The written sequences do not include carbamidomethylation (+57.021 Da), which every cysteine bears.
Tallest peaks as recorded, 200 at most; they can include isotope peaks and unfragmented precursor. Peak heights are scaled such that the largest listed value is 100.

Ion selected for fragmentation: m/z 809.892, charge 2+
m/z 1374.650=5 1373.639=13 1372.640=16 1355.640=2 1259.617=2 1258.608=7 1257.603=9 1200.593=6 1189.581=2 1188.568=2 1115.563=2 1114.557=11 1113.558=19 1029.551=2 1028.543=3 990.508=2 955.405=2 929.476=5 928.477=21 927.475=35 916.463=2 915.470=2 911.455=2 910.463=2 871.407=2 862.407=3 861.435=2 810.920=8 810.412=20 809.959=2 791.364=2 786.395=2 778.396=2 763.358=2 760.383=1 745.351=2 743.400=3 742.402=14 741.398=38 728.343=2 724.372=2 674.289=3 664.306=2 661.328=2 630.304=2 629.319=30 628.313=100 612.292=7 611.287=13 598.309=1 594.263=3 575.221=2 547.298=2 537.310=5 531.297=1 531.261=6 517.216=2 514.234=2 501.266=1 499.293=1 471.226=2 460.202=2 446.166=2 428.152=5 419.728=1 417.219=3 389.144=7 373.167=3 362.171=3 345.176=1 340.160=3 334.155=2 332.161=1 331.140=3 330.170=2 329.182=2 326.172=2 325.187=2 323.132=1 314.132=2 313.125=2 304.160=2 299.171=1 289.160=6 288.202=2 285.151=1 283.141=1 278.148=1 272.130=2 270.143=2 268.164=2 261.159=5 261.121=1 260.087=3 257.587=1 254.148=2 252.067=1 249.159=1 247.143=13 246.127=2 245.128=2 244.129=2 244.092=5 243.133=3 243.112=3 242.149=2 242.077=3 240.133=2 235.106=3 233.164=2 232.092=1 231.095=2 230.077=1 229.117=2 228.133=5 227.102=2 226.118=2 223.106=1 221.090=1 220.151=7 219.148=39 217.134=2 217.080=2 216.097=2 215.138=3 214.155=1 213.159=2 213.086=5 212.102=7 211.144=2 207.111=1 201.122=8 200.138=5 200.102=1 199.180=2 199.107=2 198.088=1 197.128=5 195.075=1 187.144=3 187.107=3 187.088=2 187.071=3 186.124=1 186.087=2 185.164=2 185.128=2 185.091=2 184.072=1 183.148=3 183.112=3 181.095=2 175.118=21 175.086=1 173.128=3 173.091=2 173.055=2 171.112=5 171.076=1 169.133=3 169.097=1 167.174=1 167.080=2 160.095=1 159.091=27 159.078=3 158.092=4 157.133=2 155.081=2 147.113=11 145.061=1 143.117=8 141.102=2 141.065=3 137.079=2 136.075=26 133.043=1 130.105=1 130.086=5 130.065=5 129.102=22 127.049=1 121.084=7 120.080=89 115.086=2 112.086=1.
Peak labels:
y5+	628.313
imm(F)	120.080
a2+	219.148
y6+	741.398
y7+	927.475
y5+ 13C	629.319
imm(W)	159.091
y1+	175.118
y7+ 13C	928.477
y8+	1113.558
y11+	1372.640
y6+ 13C	742.402
y11+ 13C	1373.639
b2+	247.143
y5-NH3+	611.287
y8+ 13C	1114.557
y10+	1257.603
imm(F) 13C	121.084
y5-NH3+ 13C	612.292
a2+ 13C	220.151
internal PN	212.102
y10+ 13C	1258.608
y4+	531.261
y9+	1200.593
y2+	289.160
y7+ 13C2	929.476
y11+ 13C2	1374.650
y1-NH3+	158.092
internal GSW	331.140
y3+	417.219
internal LP-CO	183.148
b3+	362.171
b6-H2O+	674.289
internal DGS	260.087
internal WW	373.167
internal PNQ	340.160
internal DGS-H2O	242.077
y6+ 13C2	743.400
y4-NH3+	514.234
internal LPN	325.187
y6-NH3+	724.372
y8+ 13C2	1115.563
internal LP	211.144
y10+ 13C2	1259.617
internal DG	173.055
internal DGSW	446.166
internal GSWW	517.216
imm(W) 13C	160.095
internal GS-H2O	127.049
internal GS	145.061
imm(R-NH3)	112.086
Interpretation: FVDGSWWLPNQNR [confident, 99%]
Theoretical neutral mass: 1617.7688 Da
Source protein: Rhodanese domain-containing protein (PTTT1_LOCUS468, A0A8J9SLP3)
Location: 30-42
Protein's organism: Phaeodactylum tricornutum

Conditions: The sample originates from Phaeodactylum tricornutum. Sample details: material: cells. Digestion of the proteins employed trypsin. MS/MS acquired on Q Exactive Plus.